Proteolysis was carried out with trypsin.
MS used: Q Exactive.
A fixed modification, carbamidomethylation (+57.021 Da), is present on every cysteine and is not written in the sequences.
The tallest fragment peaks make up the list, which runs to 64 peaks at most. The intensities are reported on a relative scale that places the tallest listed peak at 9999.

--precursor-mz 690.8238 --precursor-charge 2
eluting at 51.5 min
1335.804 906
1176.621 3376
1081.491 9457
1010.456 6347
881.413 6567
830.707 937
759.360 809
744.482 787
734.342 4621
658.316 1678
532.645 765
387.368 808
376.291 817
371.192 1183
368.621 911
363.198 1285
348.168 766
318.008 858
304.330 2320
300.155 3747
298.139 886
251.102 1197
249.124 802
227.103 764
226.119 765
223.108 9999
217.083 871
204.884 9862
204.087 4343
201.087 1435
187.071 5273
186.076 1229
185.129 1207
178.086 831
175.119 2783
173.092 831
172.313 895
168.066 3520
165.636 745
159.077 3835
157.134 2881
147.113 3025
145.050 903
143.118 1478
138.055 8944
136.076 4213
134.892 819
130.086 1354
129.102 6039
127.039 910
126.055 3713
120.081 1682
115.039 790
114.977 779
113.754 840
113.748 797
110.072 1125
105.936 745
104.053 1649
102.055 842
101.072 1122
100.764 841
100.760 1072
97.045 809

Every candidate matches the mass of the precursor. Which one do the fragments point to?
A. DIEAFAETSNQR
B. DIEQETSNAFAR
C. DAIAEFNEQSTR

Result: C, DAIAEFNEQSTR.

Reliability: 99%
Assigned peaks: 175.119 y(1); 363.198 y(3); 734.342 y(6); 881.413 y(7); 1010.456 y(8); 1081.491 y(9); 187.071 b(2); 300.155 b(3); 371.192 b(4); 159.077 a(2); 101.072 immonium Q; 102.055 immonium E; 120.081 immonium F